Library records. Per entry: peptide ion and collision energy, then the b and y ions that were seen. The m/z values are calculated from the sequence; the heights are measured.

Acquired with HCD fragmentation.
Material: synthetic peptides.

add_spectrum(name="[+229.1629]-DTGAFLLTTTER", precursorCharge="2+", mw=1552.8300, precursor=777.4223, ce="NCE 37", mzs=[175.119,304.162,345.197,405.209,417.240,446.245,503.266,506.257,574.303,607.305,720.389,721.372,833.473,834.456,947.540,980.541,1048.588,1051.578,1108.600,1149.635,1209.647,1250.683,1379.726], intensities=[0.700,0.080,0.570,0.070,0.010,0.140,0.180,0.090,0.480,0.130,0.180,1.000,0.160,0.900,0.340,0.150,0.100,0.070,0.210,0.030,0.550,0.010,0.110], annotation=["y1","y2","b1","y3","y7(2+)","b2","b3","y4","b4","y5","y6","b5","y7","b6","b7","y8","b8","y9","y10","b9","y11","b10","b11"])

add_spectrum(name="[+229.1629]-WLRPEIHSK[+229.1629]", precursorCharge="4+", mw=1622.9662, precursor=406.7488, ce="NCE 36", mzs=[232.158,300.687,343.221,357.229,376.276,391.747,416.250,416.907,456.269,463.308,470.277,512.811,529.334,581.340,600.367,911.530], intensities=[0.010,0.090,0.090,0.030,0.280,0.040,0.080,0.040,1.000,0.590,0.040,0.140,0.040,0.040,0.050,0.040], annotation=["y2(2+)","y3(2+)","b3(2+)","y4(2+)","y1","b4(2+)","b1","b8(3+)","b5(2+)","y2","y6(2+)","b6(2+)","b2","b7(2+)","y3","b5"])

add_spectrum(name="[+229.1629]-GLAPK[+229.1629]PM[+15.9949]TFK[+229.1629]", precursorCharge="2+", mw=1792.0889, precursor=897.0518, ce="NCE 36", mzs=[287.192,376.276,400.276,463.315,471.313,523.344,568.366,624.392,661.899,868.480,925.624,1322.791], intensities=[0.218,0.540,0.689,0.092,1.000,0.368,0.103,0.138,0.310,0.299,0.609,0.115], annotation=["b1","y1","b2","b5(2+)","b3","y2","b4","y3","y7(2+)","y5","b5","y7"])

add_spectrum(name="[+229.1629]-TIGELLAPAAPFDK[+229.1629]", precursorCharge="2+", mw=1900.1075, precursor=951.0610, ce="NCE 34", mzs=[331.218,376.276,444.302,491.303,501.323,630.366,735.424,743.450,806.461,856.534,877.498,927.571,974.551,1045.588,1095.661,1158.672,1166.698,1271.756,1410.819,1457.820,1525.846], intensities=[0.240,1.000,0.230,0.110,0.080,0.580,0.760,0.570,0.190,0.670,0.070,0.890,0.960,0.310,0.090,0.110,0.140,0.080,0.030,0.050,0.040], annotation=["b1","y1","b2","y2","b3","b4","y4","b5","y5","b6","y6","b7","y7","y8","b9","y9","b10","y10","b12","y12","b13"])

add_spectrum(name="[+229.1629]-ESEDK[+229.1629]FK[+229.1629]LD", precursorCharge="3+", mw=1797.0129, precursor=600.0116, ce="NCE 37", mzs=[359.213,446.245,524.290,554.860,575.287,597.824,604.387,612.374,676.895,690.314,720.411,751.455], intensities=[0.300,0.070,0.110,1.000,0.160,0.110,0.140,0.160,0.080,0.760,0.400,0.140], annotation=["b1","b2","b5(2+)","y5(2+)","b3","b6(2+)","y3","y6(2+)","y7(2+)","b4","y8(2+)","y4"])

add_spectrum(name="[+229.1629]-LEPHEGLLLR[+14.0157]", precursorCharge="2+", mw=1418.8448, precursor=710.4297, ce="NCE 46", mzs=[189.135,302.219,343.254,415.303,418.229,426.259,446.740,472.297,503.282,528.387,569.350,585.408,706.409,714.451,835.451,851.510,892.473,948.562,1005.557,1077.605], intensities=[1.000,0.060,0.670,0.040,0.420,0.050,0.720,0.840,0.050,0.020,0.280,0.210,0.080,0.100,0.030,0.030,0.060,0.140,0.020,0.020], annotation=["y1","y2","b1","y3","b5(2+)","y7(2+)","b6(2+)","b2","b7(2+)","y4","b3","y5","b4","y6","b5","y7","b6","y8","b7","y9"])

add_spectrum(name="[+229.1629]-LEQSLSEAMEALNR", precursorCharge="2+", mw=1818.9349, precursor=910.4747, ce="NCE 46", mzs=[175.119,289.162,343.254,402.246,472.297,473.283,600.355,602.326,687.387,733.366,800.472,804.403,887.504,933.446,1016.546,1020.478,1087.583,1218.624,1220.594], intensities=[1.000,0.140,0.820,0.100,0.670,0.470,0.510,0.110,0.630,0.060,0.340,0.210,0.320,0.060,0.400,0.070,0.250,0.040,0.090], annotation=["y1","y2","b1","y3","b2","y4","b3","y5","b4","y6","b5","y7","b6","y8","b7","y9","b8","b9","y11"])